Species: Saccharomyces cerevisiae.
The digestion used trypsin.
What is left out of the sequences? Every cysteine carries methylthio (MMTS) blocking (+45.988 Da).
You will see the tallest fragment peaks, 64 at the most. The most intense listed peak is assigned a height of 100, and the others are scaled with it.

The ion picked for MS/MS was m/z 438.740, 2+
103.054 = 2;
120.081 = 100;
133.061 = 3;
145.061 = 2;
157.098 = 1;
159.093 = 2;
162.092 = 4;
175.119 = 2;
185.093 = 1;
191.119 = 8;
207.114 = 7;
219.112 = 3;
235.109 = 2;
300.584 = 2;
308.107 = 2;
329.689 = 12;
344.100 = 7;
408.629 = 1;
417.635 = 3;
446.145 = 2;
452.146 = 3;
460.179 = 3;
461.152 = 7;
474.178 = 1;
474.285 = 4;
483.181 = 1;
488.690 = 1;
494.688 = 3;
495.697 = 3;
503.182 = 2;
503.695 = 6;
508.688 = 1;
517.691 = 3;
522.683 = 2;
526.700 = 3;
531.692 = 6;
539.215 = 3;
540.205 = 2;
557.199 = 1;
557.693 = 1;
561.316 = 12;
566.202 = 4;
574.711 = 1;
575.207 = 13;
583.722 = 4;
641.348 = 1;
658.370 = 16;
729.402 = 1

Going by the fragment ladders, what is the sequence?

The 2+ precursor ion, m/z 438.740, has neutral mass 875.465 Da.

y-ion series, C-terminus onward, starting at 19.018 (water plus a proton):
y1 175.119: +156.101 = R
y3 474.285: +299.166 = a mass that would fit L/I + W
y4 561.316: +87.031 = S
y5 658.370: +97.054 = P
y6 729.402: +71.032 = A
The gap from the last y ion to the whole peptide (MH+) is 147.07, which corresponds to F

So far the sequence reads FAPS{299.166}R, with masses in place of the unread parts.

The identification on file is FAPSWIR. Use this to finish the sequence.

Gap 299.166 -> WI (299.163)
The peptide's calculated mass is 875.465 Da.

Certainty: confident
Fragment annotation:
175.12 → y1+
474.29 → y3+
561.32 → y4+
658.37 → y5+
329.69 → y5++
729.40 → y6+
219.11 → b2+
641.35 → y5-NH3+
191.12 → a2+
157.10 → internal PS-CO
185.09 → internal PS
120.08 → imm F
159.09 → imm W